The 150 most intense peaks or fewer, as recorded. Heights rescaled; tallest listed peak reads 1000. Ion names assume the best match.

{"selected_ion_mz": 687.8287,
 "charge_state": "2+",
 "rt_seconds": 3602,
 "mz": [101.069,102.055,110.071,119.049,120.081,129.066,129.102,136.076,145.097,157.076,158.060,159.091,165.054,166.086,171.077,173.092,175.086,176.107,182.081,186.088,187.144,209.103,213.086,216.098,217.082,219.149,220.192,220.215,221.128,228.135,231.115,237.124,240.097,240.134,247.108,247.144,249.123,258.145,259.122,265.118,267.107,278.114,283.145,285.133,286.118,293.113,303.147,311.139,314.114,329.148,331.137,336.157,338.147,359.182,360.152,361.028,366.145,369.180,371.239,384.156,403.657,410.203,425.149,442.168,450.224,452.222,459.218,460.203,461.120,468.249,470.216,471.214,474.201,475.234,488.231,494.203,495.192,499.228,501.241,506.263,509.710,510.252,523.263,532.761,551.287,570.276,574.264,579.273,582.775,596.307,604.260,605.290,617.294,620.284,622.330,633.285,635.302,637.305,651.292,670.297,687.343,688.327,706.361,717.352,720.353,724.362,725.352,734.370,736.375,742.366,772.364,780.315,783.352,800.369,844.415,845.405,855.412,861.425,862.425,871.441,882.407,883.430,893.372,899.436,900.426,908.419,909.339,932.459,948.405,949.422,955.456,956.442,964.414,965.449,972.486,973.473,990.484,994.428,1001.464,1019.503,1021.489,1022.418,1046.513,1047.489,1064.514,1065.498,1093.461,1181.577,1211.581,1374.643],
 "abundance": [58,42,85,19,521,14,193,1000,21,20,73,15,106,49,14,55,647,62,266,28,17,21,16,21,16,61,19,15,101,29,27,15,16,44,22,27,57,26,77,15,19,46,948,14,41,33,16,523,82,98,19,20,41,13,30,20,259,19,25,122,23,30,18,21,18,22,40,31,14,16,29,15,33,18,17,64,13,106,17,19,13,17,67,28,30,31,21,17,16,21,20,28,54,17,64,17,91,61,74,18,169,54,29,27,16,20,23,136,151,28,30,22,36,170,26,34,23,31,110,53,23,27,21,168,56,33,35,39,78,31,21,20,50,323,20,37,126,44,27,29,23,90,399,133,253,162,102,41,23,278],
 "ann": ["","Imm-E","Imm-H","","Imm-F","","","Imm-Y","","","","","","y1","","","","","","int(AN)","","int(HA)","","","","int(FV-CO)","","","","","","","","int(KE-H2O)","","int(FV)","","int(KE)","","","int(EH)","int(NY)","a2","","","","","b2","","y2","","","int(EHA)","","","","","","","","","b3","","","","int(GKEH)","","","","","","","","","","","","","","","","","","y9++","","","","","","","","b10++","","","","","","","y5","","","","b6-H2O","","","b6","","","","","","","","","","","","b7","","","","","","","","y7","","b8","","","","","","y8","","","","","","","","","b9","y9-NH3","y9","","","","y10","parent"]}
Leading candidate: YFVGKEHANYF
Match confidence: 99%
Other contenders: none close
Mods: none | Chemical formula: C67H87N15O17 | Error: +1.8 ppm | Cleavages seen: 9 of 10 | Source protein: Signal-induced proliferation-associated 1-like protein 3 (SIPA1L3, O60292) | Location: 507-517 | Precursor neutral mass: 1373.643 Da | Order taken from the database: K5-E6

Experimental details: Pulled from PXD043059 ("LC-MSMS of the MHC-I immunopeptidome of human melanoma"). Sample origin: Homo sapiens. Tissue or cell lysis in CHAPS buffer, MHC I immunoprecipitation with W6/32 antibody beads, acid elution, C18 stage-tip peptide isolation; nanoLC-MS/MS on Orbitrap (Q Exactive HF / HF-X), positive mode, data-dependent acquisition. Experimental condition: extract: MHC class I immunoprecipitated peptides. Keep in mind that nobody digested this sample with a protease before measuring it.